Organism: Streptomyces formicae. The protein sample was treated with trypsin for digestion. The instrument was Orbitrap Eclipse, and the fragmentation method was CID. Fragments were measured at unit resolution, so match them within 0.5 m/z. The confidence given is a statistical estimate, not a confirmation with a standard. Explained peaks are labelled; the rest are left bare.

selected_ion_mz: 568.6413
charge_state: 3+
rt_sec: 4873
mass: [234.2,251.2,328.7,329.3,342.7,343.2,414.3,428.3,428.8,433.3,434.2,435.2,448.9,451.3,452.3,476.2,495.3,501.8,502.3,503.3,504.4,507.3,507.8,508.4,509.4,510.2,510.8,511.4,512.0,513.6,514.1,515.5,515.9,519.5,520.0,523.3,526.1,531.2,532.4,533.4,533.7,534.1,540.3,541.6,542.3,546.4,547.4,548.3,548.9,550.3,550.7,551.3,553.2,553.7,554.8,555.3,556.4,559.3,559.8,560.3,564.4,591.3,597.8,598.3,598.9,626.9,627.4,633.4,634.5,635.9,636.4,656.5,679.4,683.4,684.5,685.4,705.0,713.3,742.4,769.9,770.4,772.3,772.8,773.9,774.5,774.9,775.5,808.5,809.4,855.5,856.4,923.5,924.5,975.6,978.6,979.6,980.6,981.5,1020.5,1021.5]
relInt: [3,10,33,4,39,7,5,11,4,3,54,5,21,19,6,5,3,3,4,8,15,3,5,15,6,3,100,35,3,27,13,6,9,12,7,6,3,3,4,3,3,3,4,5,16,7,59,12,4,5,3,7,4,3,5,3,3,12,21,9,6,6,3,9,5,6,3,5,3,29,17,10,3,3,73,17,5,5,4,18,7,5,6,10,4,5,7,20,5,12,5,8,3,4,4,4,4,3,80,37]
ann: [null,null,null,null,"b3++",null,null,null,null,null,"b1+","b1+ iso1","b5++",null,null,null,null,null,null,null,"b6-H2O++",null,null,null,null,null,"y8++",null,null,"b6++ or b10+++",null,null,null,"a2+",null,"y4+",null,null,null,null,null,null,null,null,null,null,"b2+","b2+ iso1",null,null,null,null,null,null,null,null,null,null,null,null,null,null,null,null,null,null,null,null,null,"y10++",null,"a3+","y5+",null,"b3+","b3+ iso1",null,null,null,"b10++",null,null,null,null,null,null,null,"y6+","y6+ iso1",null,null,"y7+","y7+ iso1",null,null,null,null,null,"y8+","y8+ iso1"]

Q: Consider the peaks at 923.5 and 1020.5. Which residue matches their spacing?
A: The spacing comes out at 97.0. That corresponds to proline (P), residue mass 97.1.

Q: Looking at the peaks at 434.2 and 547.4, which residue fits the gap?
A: The residue matching the gap of 113.2 is leucine or isoleucine (L/I), residue mass 113.1.

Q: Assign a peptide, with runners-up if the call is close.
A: (+304.21)-ELHPDERPFLF
Estimated confidence: 99%
Close rivals: nothing close

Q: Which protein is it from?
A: Alpha-glucosidase (KY5_1123, A0A291Q332), residues 493 to 503.

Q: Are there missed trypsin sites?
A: No site was missed.

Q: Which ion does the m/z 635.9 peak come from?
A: At m/z 635.9: y10++, corresponding to the last 10 residues (LHPDERPFLF), charge 2+.